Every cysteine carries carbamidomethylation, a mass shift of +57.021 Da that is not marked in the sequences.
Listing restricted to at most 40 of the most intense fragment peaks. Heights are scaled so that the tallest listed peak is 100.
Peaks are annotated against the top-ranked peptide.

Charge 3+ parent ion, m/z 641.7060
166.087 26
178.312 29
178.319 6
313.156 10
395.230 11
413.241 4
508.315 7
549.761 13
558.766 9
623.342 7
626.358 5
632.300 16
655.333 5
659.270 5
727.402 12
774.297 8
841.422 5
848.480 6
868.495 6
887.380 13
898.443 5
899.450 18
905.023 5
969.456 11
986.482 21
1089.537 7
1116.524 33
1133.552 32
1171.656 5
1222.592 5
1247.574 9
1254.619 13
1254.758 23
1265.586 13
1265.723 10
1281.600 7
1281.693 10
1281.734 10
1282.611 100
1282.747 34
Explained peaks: z8 868.50, c16(2+) 848.48, c11 1171.66, c17(2+) 905.02
Shortlist:
1. VPSGKIMQVVDEKLPGLL, tentative, 60%
2. something else, tentative, 40%
Observed mass: 1922.096 Da

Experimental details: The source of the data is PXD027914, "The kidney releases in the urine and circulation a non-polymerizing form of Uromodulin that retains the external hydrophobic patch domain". Species of origin: Homo sapiens. Recorded for this sample: method: Orbitrap Fusion Lumos, chymotrypsin digest, EThcD. Peptides were produced with chymotrypsin as the protease. The method of fragmentation was EThcD.